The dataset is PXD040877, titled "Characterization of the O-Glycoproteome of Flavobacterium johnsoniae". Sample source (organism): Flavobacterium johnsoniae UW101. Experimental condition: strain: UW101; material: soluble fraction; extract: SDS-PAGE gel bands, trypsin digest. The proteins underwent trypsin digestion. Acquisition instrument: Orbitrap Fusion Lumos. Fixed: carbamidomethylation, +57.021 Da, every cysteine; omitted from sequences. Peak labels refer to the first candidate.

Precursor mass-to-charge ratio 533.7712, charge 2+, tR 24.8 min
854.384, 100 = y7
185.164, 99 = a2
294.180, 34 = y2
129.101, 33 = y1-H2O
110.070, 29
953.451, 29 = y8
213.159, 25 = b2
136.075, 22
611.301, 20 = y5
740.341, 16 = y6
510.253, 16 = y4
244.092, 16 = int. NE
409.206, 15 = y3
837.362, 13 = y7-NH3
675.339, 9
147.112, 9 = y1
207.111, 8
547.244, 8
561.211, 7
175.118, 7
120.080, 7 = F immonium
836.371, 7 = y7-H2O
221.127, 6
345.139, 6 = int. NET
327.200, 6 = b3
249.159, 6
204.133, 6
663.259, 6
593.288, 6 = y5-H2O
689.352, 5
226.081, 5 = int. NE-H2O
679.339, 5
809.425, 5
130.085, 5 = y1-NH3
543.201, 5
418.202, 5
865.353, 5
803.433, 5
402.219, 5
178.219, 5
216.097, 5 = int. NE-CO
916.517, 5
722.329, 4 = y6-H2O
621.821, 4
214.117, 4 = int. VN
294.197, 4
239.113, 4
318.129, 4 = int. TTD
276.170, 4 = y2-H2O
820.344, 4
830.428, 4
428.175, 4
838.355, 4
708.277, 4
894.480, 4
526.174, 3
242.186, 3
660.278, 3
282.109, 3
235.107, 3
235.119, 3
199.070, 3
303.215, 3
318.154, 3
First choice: IVNETTDFK
Confidence: confident, 99%
Mods: none; Calculated monoisotopic mass: 1065.5342 Da; Backbone bonds with an ion: 8 of 8; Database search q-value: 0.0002; Precursor neutral mass: 1065.528 Da; Order not shown by the fragments: none